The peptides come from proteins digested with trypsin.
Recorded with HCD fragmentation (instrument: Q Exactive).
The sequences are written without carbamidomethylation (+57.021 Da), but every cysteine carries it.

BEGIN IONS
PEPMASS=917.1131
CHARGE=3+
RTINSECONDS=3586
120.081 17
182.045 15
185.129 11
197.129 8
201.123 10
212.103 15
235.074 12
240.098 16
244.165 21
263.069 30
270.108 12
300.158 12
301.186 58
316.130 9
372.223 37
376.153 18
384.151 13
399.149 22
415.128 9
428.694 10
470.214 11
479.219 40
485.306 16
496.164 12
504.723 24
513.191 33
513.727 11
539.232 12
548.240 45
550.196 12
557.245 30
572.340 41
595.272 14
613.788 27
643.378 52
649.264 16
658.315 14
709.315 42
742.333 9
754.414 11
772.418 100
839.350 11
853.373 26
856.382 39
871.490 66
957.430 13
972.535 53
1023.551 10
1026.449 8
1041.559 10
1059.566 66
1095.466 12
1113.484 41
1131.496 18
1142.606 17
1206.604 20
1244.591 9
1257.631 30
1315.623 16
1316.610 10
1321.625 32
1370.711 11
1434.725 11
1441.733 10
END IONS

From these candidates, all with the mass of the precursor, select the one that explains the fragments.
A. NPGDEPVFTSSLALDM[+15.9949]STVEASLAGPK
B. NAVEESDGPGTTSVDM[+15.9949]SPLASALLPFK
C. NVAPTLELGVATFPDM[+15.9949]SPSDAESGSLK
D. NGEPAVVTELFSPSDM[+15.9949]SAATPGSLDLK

Option A. b and y ions matched in the spectrum: 21 for A, 1 for B, 0 for C and 5 for D.

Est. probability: 95%
Labelled peaks:
244.165 → y2 +PK
301.186 → y3 +G
372.223 → y4 +A
485.306 → y5 +L
572.340 → y6 +S
643.378 → y7 +A
772.418 → y8 +E
871.490 → y9 +V
972.535 → y10 +T
1059.566 → y11 +S
1206.604 → y12 +M[+15.9949]
1321.625 → y13 +D
1434.725 → y14 +L
212.103 → b2 +NP
384.151 → b4 +GD
513.191 → b5 +E
709.315 → b7 +PV
856.382 → b8 +F
957.430 → b9 +T
1131.496 → b11 +SS
1315.623 → b13 +LA
754.414 → y8-H2O
1041.559 → y11-H2O
1142.606 → y12-CH4SO
1257.631 → y13-CH4SO
1370.711 → y14-CH4SO
496.164 → b5-NH3
839.350 → b8-NH3
1026.449 → b10-H2O
1113.484 → b11-H2O
185.129 → int(LA)
197.129 → int(PV)
201.123 → int(SL)
235.074 → int(M[+15.9949]S)
263.069 → int(DM[+15.9949])
270.108 → int(PGD)
300.158 → int(ALD)
376.153 → int(LDM[+15.9949])
399.149 → int(PGDE)
595.272 → int(PGDEPV)
120.081 → Imm-F